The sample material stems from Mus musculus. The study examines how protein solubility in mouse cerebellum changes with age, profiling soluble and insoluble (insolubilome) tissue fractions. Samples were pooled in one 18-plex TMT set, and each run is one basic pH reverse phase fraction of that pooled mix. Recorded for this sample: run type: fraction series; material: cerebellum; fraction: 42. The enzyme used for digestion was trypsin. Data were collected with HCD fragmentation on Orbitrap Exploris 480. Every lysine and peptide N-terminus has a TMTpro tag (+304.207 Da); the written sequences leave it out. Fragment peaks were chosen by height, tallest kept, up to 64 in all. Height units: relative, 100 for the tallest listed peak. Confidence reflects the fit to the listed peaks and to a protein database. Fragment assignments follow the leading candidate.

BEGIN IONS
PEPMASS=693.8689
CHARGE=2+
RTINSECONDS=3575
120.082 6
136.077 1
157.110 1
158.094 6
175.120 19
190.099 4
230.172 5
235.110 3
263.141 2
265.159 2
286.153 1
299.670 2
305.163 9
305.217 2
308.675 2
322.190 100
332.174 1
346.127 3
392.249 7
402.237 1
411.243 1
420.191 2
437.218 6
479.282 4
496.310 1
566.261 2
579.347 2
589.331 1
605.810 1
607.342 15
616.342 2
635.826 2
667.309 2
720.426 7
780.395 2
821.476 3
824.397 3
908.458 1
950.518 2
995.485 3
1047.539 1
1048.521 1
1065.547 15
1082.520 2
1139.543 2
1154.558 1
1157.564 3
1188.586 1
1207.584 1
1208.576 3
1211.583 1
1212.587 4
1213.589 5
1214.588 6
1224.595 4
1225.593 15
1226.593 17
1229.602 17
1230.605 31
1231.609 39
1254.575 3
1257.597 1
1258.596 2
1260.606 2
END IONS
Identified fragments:
ion	m/z
y1	175.12
y2	322.19
y3	437.22
y4	566.26
y5	667.31
y6	780.40
y7	908.46
y8	995.49
b1	392.25
b2	479.28
b3	607.34
b4	720.43
b5	821.48
b6	950.52
b7	1065.55
y1-H2O	157.11
y1-NH3	158.09
y2-NH3	305.16
y3-NH3	420.19
b3-H2O	589.33
b7-H2O	1047.54
b7-NH3	1048.52
a3	579.35
int. TED	346.13
Imm-F	120.08
tag ion	305.22
Best hit: SSQITEDFR
Certainty: 0.99
Competing matches: n/a
Mods: only the fixed ones | Formula: C53[13C]7H96N14[15N]2O21 | Calculated mass: 1385.7111 Da | Mass error: +8.7 ppm | Share of listed intensity explained: 54% | Source protein: Acyl-CoA 6-desaturase (Fads2, Q9Z0R9) | Protein positions: 106-114 | Precursor neutral mass: 1385.723 Da